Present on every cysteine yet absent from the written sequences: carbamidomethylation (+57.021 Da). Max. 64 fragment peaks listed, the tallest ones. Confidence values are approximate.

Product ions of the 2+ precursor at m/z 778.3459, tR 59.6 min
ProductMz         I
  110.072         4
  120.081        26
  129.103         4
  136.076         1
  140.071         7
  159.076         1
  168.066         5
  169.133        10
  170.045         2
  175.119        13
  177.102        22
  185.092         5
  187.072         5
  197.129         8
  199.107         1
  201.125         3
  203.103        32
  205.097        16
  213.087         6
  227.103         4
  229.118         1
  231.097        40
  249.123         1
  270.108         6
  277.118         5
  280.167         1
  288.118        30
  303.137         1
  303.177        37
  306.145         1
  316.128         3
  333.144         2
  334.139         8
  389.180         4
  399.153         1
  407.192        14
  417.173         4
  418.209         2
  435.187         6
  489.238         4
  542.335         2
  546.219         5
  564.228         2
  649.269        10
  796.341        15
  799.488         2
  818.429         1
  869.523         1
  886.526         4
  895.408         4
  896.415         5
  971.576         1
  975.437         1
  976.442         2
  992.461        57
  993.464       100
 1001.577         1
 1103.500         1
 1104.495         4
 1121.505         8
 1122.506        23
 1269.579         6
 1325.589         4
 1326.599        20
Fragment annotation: {"y1": 175.119, "y3": 303.177, "y4": 418.209, "y5": 489.238, "y6": 649.269, "y7": 796.341, "y8": 895.408, "y9": 992.461, "y10": 1121.505, "y12": 1325.589, "b2": 231.097, "b3": 288.118, "b4": 435.187, "b5": 564.228, "y9-NH3": 975.437, "y10-H2O": 1103.500, "b2-H2O": 213.087, "b3-H2O": 270.108, "b4-H2O": 417.173, "b5-H2O": 546.219, "a2": 203.103, "a4": 407.192, "int EG-CO": 159.076, "int PV-CO": 169.133, "int GF-CO": 177.102, "int EG": 187.072, "int PV": 197.129, "int EP-CO": 199.107, "int GF": 205.097, "int EP": 227.103, "int FE-CO": 249.123, "int FE": 277.118, "int EGF-H2O": 316.128, "int EGF": 334.139, "imm F": 120.081, "y9-NH3 13C": 976.442}
Putative peptide: TEGFEPVFCADGAR 99%
Mods: only the fixed ones
Calculated monoisotopic mass: 1554.6773 Da
Precursor error: -0.0 ppm
Share of listed intensity explained: 66%
Bonds covered: 11 of 13
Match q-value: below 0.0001
Source protein: DNA-binding response regulator MtrA (mtrA, A0A4Y4B8L0)
Measured neutral mass: 1554.677 Da
Residues whose order the peaks leave open: T1-E2, G12-A13

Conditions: Derived from Microbacterium sp. Proteolytic enzyme: trypsin. Analysis was carried out on Q Exactive HF.